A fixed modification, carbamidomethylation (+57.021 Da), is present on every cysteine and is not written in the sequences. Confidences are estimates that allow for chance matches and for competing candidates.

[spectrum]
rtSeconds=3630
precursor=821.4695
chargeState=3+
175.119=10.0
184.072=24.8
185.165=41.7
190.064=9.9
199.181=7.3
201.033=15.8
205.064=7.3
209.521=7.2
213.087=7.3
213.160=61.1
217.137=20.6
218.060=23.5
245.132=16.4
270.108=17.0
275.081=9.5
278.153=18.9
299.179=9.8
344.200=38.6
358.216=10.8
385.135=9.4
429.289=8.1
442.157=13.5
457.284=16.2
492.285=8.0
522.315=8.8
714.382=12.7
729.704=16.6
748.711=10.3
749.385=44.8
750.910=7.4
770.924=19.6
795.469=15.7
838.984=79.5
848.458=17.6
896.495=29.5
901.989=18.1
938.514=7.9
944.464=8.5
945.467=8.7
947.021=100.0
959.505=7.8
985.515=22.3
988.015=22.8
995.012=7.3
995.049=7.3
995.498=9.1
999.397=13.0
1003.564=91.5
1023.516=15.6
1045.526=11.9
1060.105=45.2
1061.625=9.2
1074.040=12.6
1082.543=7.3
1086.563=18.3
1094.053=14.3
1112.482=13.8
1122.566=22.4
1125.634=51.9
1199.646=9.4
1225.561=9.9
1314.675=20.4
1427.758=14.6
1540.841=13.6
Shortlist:
* LVMLLTDSPNIRDVILFPHLR - strong, 90%
Mods: none
Calculated mass: 2461.3879 Da
Precursor error: -0.5 ppm
Backbone bonds with an ion: 9 of 20
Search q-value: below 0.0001
Protein match: Lysine--tRNA ligase (lysS, Q0KCG3)
Location: 491-511
Precursor neutral mass: 2461.387 Da
Order taken from the database: L1-V2, P9-F17, P18-L20
Ion assignments:
y16(2+) 947.02
y17(2+) 1003.56
y14(2+) 838.98
b2 213.16
y19(2+) 1125.63
y18(2+) 1060.11
a2 185.17
b3 344.20
y15(2+) 896.50
internal ML-28 217.14
internal ML 245.13
b4 457.28
y13(2+) 795.47
internal MLL 358.22
y1 175.12
y4 522.32
a4 429.29
y16-17(2+) 938.51
y17-17(2+) 995.05

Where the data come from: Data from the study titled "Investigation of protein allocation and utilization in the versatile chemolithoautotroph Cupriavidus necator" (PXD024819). The specimen is from Cupriavidus necator H16. Recorded for this sample: strain: H16 (DSM 428); genome: GCA_000009285.2; material: whole cells; setting: chemostat steady state; medium: minimal medium, ammonium limitation (fructose carbon source); dilution rate: 0.20 per hour. Enzyme used for proteolysis: trypsin. MS/MS on Q Exactive HF, fragmentation by HCD.